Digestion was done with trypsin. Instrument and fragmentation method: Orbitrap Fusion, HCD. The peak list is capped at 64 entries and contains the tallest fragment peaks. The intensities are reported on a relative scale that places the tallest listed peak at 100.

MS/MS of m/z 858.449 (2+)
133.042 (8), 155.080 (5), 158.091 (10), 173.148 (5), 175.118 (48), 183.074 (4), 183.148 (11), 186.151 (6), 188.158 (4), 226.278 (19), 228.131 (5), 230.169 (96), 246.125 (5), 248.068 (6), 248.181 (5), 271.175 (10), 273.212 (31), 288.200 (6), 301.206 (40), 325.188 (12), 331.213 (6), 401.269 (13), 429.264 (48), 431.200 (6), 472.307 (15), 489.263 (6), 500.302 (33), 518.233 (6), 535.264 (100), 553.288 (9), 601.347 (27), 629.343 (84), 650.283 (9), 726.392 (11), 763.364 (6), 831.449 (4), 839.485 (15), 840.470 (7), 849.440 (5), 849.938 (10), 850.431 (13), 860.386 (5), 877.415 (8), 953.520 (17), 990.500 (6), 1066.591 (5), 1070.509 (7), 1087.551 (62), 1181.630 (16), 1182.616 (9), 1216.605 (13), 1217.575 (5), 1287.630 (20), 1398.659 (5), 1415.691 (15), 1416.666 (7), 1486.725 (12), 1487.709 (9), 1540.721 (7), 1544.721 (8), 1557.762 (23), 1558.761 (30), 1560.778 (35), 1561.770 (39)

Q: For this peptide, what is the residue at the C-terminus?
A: Arginine, i.e. R.

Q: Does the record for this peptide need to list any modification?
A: Yes, as follows: a TMT 6/10/11-plex tag on the N-terminus and carbamidomethylation on C11.

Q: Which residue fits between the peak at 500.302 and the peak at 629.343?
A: The gap is 129.041, which matches glutamate (E), residue mass 129.043.

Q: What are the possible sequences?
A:
1. [TMT6plex]-AQAEPINLDSC[Carbamidomethyl]LR [99%]

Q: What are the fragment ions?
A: 175.118 (y1 +R), 288.200 (y2 +L), 535.264 (y4 +SC[Carbamidomethyl]), 650.283 (y5 +D), 877.415 (y7 +NL), 990.500 (y8 +I), 1087.551 (y9 +P), 1216.605 (y10 +E), 1287.630 (y11 +A), 1415.691 (y12 +Q), 301.206 (b1 +[TMT6plex]-A), 429.264 (b2 +Q), 500.302 (b3 +A), 629.343 (b4 +E), 726.392 (b5 +P), 839.485 (b6 +I), 953.520 (b7 +N), 1181.630 (b9 +LD), 158.091 (y1-NH3), 271.175 (y2-NH3), 431.200 (y3-NH3), 518.233 (y4-NH3), 860.386 (y7-NH3), 1398.659 (y12-NH3), 273.212 (a1), 401.269 (a2), 472.307 (a3), 601.347 (a4), 849.440 (prec-H2O++), 849.938 (prec-NH3++), 228.131 (int. IN), 248.068 (int. SC[Carbamidomethyl]), 325.188 (int. PIN), 133.042 (Imm-C(cam)), 230.169 (tag ion)

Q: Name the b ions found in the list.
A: b1, b2, b3, b4, b5, b6, b7 and b9.

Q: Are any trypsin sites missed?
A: Count: 0.